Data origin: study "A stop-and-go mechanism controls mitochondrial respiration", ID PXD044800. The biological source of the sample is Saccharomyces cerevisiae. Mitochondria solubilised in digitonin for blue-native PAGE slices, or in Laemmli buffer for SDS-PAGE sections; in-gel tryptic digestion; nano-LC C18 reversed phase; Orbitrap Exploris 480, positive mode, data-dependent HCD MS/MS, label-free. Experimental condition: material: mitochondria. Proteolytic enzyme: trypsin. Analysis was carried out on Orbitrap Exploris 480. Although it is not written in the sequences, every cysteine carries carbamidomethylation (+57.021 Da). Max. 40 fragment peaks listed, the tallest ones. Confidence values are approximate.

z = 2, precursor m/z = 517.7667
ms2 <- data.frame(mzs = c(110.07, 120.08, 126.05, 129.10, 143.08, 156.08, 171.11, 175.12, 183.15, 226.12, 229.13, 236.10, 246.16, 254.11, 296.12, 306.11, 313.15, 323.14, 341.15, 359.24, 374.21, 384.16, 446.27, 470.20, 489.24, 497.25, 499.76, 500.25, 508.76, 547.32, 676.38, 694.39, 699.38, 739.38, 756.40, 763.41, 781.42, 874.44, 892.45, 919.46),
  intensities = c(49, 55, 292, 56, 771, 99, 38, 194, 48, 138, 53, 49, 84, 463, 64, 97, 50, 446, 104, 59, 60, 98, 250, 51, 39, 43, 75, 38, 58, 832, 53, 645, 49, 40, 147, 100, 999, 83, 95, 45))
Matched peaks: 156.08: y1 +H, 384.16: y5, 497.25: y6 +I, 739.38: y8 +IE, 919.46: y10-H2O, 508.76: p-H2O^2+, 110.07: immonium H
ID: PPTIEIGGGGH 70%